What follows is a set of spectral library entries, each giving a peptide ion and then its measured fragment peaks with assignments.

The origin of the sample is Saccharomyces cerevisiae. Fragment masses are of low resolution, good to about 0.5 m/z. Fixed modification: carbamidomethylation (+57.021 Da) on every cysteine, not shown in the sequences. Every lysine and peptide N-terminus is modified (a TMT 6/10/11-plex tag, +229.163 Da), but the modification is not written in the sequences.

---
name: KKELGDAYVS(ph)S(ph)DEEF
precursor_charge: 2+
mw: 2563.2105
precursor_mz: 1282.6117
MZ: [679.9, 797.1, 846.6, 881.1, 915.7, 944.7, 973.1, 982.2, 1010.5, 1022.2, 1031.1, 1071.0, 1073.8, 1086.6, 1102.2, 1108.4, 1111.5, 1151.2, 1170.8, 1175.7, 1184.8, 1187.0, 1193.8, 1206.4, 1219.6, 1224.7, 1233.8, 1358.9, 1429.8, 1592.9]
intensity: [2, 1, 4, 3, 2, 1, 3, 2, 1, 3, 1, 2, 1, 1, 1, 2, 1, 2, 1, 6, 91, 2, 15, 1, 1, 6, 100, 11, 2, 2]
ann: [null, null, "b9^2", "b10-H3PO4^2", null, null, null, null, null, "b12-H3PO4^2", null, null, null, null, null, "y9-H3PO4", null, "b14-H3PO4^2", null, null, null, null, null, null, null, null, "precursor-H3PO4^2", "b6", null, null]
Posterior probability: 99%